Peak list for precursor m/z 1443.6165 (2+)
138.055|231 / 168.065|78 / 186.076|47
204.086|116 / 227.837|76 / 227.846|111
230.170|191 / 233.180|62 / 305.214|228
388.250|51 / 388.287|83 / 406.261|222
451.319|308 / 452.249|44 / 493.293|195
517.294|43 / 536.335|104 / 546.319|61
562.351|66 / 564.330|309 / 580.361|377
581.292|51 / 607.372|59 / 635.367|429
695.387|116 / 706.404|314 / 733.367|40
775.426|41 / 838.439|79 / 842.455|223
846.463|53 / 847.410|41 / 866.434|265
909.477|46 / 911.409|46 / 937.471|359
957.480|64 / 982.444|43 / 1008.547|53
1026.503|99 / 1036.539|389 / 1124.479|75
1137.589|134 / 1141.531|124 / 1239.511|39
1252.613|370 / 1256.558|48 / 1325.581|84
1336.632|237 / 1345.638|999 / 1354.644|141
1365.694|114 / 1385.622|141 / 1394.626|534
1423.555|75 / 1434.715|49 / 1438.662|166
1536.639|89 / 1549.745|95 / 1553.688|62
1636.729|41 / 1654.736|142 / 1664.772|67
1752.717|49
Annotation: cleaved tag = 305.214, b1 = 406.261, y1 = 451.319, b2 = 493.293, a3 = 536.335, b3-H2O = 546.319, y2-H2O = 562.351, b3 = 564.330, y2 = 580.361, a4 = 607.372, b4 = 635.367, y3 = 695.387, b5 = 706.404, a6 = 838.439, y4 = 842.455, b6 = 866.434, a7 = 909.477, b7 = 937.471, y5 = 957.480, a8 = 1008.547, y6-H3PO4 = 1026.503, b8 = 1036.539, y6 = 1124.479, b9 = 1137.589, y7-H3PO4 = 1141.531, y7 = 1239.511, b10 = 1252.613, y8-H3PO4 = 1256.558, b11 = 1365.694, precursor-H3PO4++ = 1394.626, y9-H3PO4 = 1423.555, b12-H3PO4 = 1434.715, y10-H3PO4 = 1536.639, b13-H3PO4 = 1549.745, b14-H3PO4 = 1664.772, y12-H3PO4 = 1752.717
Sequence: [+304.2071]-TSAAAC[+57.0215]AVTDLS[+79.9663]DDS[+79.9663]DFDEK[+304.2071]
Chance of being right: 99%
Theoretical neutral mass: 2885.2212 Da | Error: -1.0 ppm | Explained intensity: 64% | Protein match: Something about silencing protein 10 (UTP3, Q9NQZ2) | Location: 354-373 | Species: Homo sapiens | Measured neutral mass: 2885.218 Da | Order not fixed by the main ion series: S12-D13

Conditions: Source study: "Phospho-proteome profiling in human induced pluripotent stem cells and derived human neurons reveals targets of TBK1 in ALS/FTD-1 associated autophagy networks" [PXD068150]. The sample was taken from Homo sapiens. The sample: method: TMTpro 18-plex, Orbitrap HCD MS2. The proteins were cleaved with trypsin. The technique used to fragment the peptides was HCD.